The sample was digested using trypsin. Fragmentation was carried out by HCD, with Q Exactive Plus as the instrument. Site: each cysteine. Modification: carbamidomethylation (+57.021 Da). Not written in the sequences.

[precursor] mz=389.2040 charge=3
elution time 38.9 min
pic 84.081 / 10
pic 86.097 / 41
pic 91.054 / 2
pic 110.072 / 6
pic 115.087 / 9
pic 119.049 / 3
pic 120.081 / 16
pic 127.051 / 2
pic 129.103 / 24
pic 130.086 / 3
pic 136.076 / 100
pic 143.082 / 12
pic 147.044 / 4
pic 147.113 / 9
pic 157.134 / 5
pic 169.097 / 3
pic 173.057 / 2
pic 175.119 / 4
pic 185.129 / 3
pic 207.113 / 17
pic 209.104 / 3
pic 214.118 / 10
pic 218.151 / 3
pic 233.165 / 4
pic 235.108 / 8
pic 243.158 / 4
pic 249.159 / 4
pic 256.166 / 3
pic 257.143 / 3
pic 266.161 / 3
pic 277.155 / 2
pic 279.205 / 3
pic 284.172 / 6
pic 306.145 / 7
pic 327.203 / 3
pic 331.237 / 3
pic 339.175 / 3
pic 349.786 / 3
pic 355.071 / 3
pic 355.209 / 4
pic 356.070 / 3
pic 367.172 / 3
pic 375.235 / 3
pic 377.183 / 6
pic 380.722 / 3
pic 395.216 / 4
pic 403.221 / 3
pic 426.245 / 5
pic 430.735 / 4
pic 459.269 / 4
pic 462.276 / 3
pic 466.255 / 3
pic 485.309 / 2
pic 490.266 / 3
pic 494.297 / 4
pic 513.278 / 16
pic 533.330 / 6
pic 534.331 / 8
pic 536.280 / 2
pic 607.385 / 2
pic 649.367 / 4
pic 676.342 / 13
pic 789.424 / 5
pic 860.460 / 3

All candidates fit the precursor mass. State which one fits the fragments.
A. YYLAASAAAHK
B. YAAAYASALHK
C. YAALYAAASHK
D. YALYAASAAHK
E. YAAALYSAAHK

E, peptide YAAALYSAAHK. Matched b and y ions per candidate: 4 for A, 10 for B, 9 for C, 8 for D and 16 for E.

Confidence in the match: 0.99
Interpreted peaks: 136.076 = immonium Y, 86.097 = immonium L/I, 129.103 = y1-H2O, 207.113 = a2, 513.278 = y5, 676.342 = y6, 143.082 = int. AA, 84.081 = immonium K-NH3, 214.118 = int. AAA, 147.113 = y1, 115.087 = int. AA-CO, 235.108 = b2, 306.145 = b3, 110.072 = immonium H, 284.172 = y2, 377.183 = b4, 789.424 = y7, 426.245 = y4, 157.134 = int. AL-CO, 355.209 = y3, 395.216 = y7++, 249.159 = int. LY-CO, 430.735 = y8++, 327.203 = int. AAAL, 257.143 = y5++, 466.255 = y9++, 256.166 = int. AAL, 367.172 = int. SAAH, 490.266 = b5, 209.104 = int. AH, 130.086 = y1-NH3, 860.460 = y8, 266.161 = y2-H2O, 185.129 = int. AL, 277.155 = int. LY